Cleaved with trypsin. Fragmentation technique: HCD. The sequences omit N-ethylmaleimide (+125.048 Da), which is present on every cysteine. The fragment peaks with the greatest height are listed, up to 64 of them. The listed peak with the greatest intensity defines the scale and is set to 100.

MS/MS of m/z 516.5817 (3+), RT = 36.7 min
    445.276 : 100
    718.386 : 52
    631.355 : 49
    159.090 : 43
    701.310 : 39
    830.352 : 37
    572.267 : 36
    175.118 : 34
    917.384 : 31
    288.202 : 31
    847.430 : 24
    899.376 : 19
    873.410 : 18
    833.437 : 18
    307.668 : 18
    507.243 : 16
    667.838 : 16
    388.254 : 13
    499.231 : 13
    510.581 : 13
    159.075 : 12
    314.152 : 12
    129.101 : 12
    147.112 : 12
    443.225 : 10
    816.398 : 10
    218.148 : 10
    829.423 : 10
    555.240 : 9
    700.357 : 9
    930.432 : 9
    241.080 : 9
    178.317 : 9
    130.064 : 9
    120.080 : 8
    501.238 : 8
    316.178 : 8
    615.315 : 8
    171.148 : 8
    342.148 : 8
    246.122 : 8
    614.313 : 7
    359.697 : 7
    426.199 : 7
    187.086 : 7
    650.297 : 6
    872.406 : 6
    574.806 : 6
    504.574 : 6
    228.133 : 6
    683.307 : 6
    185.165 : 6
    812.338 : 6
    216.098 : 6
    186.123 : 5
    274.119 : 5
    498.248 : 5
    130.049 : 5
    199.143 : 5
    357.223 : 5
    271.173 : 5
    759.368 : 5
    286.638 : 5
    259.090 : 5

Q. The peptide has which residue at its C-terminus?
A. It is lysine (K).

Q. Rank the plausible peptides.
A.
1) KGEQEEESWGGLAK (firm, 99%)

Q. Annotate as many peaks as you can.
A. 147.112 -> y1, 218.148 -> y2, 388.254 -> y4, 445.276 -> y5, 631.355 -> y6, 316.178 -> y6^2, 718.386 -> y7, 359.697 -> y7^2, 847.430 -> y8, 186.123 -> b2, 443.225 -> b4, 572.267 -> b5, 286.638 -> b5^2, 701.310 -> b6, 830.352 -> b7, 917.384 -> b8, 129.101 -> y1-18, 307.668 -> y6-17^2, 829.423 -> y8-18, 426.199 -> b4-17, 555.240 -> b5-17, 812.338 -> b7-18, 899.376 -> b8-18, 510.581 -> prec-18^3, 228.133 -> int. GGL, 241.080 -> int. EE-18, 246.122 -> int. SW-28, 259.090 -> int. EE, 274.119 -> int. SW, 159.090 -> immonium W

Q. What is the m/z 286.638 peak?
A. You are looking at b5^2 at m/z 286.638, which corresponds to the first 5 residues (KGEQE), charge 2+.